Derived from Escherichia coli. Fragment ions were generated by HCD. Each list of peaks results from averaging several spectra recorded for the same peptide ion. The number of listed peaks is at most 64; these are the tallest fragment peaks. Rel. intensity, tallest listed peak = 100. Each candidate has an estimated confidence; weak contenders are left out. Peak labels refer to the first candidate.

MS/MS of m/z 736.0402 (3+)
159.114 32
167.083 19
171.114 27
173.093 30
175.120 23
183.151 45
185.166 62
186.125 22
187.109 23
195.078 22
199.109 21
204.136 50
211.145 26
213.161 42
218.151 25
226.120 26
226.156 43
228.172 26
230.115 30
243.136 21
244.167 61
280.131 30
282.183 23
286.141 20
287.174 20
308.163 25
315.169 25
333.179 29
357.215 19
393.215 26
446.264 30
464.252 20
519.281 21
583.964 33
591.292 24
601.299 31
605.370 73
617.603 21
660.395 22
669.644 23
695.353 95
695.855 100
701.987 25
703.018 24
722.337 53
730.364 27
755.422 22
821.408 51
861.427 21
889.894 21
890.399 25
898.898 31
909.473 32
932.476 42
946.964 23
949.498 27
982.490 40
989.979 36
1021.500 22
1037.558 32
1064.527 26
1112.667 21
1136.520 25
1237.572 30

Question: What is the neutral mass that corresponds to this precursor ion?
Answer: A neutral mass of 2205.099 Da follows from (m/z − 1.00728) × 3.

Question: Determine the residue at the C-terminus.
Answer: That is lysine (K).

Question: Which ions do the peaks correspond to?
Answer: 186.125 -> y2-H2O | 187.109 -> y2-NH3 | 204.136 -> y2 | 211.145 -> b2-NH3 | 228.172 -> b2 | 315.169 -> y3-H2O | 333.179 -> y3 | 357.215 -> b3 | 446.264 -> y4 | 660.395 -> y6 | 703.018 -> y18^3 | 730.364 -> parent-NH3^3 | 861.427 -> y15^2 | 989.979 -> y17^2 | 1021.500 -> y9 | 1136.520 -> y10 | 1237.572 -> y11

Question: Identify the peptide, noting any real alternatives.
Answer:
#1 VKEQWGKLTDDDMTIIEGK | almost certain